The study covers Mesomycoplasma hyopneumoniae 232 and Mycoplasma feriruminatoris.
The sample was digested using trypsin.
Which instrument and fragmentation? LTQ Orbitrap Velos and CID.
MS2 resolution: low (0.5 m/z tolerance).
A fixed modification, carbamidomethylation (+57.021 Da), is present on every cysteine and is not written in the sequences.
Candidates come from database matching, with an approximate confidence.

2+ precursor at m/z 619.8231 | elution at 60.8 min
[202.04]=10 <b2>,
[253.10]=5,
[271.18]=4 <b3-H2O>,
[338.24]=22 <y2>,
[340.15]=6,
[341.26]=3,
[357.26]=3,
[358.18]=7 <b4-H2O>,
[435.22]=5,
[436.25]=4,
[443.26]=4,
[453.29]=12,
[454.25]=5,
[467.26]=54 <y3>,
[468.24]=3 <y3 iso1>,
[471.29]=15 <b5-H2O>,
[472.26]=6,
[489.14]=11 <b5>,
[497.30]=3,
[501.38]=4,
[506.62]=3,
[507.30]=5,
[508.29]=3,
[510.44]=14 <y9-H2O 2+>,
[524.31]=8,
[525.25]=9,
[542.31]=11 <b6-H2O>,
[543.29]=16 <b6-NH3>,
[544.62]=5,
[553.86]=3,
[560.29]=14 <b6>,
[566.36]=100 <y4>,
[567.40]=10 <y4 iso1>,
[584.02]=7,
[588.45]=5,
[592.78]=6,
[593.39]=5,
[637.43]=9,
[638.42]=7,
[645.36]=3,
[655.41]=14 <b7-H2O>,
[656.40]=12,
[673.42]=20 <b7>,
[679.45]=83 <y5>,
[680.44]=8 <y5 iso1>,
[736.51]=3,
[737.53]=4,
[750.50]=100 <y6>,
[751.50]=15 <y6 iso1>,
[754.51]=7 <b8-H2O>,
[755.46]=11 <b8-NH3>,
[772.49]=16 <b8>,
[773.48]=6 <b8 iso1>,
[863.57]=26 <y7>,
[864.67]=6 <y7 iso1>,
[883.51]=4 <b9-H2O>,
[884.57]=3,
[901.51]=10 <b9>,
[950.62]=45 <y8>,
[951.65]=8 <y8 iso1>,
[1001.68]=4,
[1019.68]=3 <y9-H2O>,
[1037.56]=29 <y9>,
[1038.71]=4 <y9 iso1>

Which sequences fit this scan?
* NSSSLAIVEYR (prob. 99%)

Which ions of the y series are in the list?
y2, y3, y4, y5, y6, y7, y8 and y9.